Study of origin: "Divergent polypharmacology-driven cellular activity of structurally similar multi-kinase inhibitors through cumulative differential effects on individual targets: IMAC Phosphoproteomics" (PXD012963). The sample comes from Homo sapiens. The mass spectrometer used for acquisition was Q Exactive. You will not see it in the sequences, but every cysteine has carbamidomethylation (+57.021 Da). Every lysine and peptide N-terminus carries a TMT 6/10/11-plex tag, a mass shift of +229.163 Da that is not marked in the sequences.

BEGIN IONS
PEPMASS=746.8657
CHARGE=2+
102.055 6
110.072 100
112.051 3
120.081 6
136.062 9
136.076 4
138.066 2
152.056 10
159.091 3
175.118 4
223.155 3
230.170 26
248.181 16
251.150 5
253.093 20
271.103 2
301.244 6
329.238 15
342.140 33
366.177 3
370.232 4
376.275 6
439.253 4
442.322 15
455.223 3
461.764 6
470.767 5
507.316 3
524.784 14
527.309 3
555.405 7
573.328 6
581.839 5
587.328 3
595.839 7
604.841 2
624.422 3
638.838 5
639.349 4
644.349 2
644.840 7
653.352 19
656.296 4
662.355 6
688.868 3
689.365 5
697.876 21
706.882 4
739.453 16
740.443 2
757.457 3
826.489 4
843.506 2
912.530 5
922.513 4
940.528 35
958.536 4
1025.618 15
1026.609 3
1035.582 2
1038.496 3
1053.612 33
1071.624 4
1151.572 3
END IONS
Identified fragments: 342.14: y3 +HDA, 455.22: y4 +L, 656.30: y6 +SN, 329.24: b1 +V, 442.32: b2 +L, 555.41: b3 +L, 1038.50: b7, 624.42: b4-H3PO4, 739.45: b5-H3PO4, 826.49: b6-H3PO4, 940.53: b7-H3PO4, 1053.61: b8-H3PO4, 595.84: b9-H3PO4++, 653.35: b10-H3PO4++, 301.24: a1, 697.88: precursor-H3PO4++, 223.16: int LH-CO, 251.15: int LH, 253.09: int HD, 366.18: int LHD, 110.07: imm. H, 230.17: tag ion
Top hit: VLLS[Phospho]DSNLHDA (confidence 90%) / VLLSDS[Phospho]NLHDA (confidence 5%)
The fragments leave the site open.
Elemental formula: C58[13C]4H103N15[15N]O24P
Theoretical neutral mass: 1491.7173 Da
Precursor mass error: -0.3 ppm
Cleavages seen: 6 of 10
Protein match: Anamorsin (CIAPIN1, Q6FI81)
Protein positions: 302-312
Protein's organism: Homo sapiens
Order not fixed by the main ion series: S4-D5, S6-N7, H9-A11